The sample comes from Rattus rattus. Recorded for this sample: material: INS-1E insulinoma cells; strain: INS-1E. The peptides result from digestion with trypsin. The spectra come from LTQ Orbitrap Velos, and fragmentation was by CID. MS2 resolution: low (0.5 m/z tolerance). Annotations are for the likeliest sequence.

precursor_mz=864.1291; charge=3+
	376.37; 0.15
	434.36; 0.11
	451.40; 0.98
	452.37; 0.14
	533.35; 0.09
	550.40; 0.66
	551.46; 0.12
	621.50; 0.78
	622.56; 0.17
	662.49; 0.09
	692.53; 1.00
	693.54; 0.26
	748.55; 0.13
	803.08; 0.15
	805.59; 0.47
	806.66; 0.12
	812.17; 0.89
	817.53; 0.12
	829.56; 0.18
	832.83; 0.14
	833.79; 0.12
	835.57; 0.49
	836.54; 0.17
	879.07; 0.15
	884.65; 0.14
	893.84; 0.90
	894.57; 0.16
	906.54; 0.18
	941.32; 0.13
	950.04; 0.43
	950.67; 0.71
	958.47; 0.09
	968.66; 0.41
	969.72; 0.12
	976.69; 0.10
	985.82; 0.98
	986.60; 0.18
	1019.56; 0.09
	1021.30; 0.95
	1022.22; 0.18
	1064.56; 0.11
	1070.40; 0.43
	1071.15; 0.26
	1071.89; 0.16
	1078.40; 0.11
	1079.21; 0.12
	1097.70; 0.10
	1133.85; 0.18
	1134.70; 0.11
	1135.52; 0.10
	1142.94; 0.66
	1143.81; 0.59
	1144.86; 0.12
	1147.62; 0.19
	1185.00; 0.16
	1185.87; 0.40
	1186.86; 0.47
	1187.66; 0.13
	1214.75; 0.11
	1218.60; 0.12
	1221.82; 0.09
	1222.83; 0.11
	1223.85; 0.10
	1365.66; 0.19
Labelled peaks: y1 = 451.40, y2 = 550.40, y3 = 621.50, y4 = 692.53, y5 = 805.59, y6 = 968.66, y7 = 1097.70, b1 = 376.37, b5 = 748.55, b6 = 835.57, b8 = 1019.56, b9 = 1147.62, b10 = 1218.60, b11 = 1365.66, b13(2+) = 812.17, b14(2+) = 893.84, b15(2+) = 950.04, b16(2+) = 985.82, b17(2+) = 1021.30, b18(2+) = 1070.40, y1-17 = 434.36, y6-18 = 950.67, b6-18 = 817.53, b13-18(2+) = 803.08, b14-18(2+) = 884.65, b16-18(2+) = 976.69, y1 M+1 = 452.37, y2 M+1 = 551.46, y3 M+1 = 622.56, y4 M+1 = 693.54, y5 M+1 = 806.66, b6 M+1 = 836.54, y6 M+1 = 969.72
Proposed peptide: [+304.2054]-ALGDSSPSQAM[+15.9949]QEYIAAVK[+304.2054]
Estimated confidence: very likely
Modified residues: an iTRAQ 8-plex tag on the N-terminus, oxidation on M11 and an iTRAQ 8-plex tag on K19; Molecular formula: C98[13C]14H184N28[15N]2O37S; Mass error: +3.3 ppm; Bond coverage: 14 of 18; Residues the ladder does not order: L2-S5, P7-S8